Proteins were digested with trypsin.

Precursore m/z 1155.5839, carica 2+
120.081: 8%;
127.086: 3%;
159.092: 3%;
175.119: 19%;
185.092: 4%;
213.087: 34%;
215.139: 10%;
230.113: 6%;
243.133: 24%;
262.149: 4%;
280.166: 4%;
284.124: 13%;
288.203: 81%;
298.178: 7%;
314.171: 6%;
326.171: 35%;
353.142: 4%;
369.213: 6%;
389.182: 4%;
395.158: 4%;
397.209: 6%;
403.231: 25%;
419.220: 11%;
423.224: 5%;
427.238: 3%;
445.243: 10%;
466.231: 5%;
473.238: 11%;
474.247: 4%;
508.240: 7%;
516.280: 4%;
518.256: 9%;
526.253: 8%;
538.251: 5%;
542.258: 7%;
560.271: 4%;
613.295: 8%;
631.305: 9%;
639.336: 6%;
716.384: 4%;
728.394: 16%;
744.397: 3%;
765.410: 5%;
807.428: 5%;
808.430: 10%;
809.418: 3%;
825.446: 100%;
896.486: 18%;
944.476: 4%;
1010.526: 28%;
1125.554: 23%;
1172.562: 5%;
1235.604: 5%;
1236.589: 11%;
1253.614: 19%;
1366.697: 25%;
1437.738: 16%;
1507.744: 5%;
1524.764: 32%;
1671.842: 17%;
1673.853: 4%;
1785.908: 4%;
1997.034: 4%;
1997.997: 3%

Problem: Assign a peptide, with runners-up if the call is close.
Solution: {"LEAPDLFSALQDNAPPIDDLR": "firm"}

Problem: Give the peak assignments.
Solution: 175.12: y1 | 288.20: y2 | 403.23: y3 | 518.26: y4 | 728.39: y6 | 825.45: y7 | 896.49: y8 | 1010.53: y9 | 1125.55: y10 | 1253.61: y11 | 1366.70: y12 | 1437.74: y13 | 1524.76: y14 | 1671.84: y15 | 243.13: b2 | 314.17: b3 | 526.25: b5 | 639.34: b6 | 944.48: b9 | 1235.60: y11-H2O | 1236.59: y11-NH3 | 1507.74: y14-NH3 | 508.24: b5-H2O | 215.14: a2 | 185.09: internal PD-CO | 213.09: internal PD | 284.12: internal APD | 326.17: internal PDL | 397.21: internal APDL | 423.22: internal PPID | 473.24: internal PDLF | 538.25: internal PPIDD | 560.27: internal PDLFS | 631.31: internal PDLFSA | 120.08: F immonium

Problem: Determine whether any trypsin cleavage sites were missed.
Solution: Zero missed sites.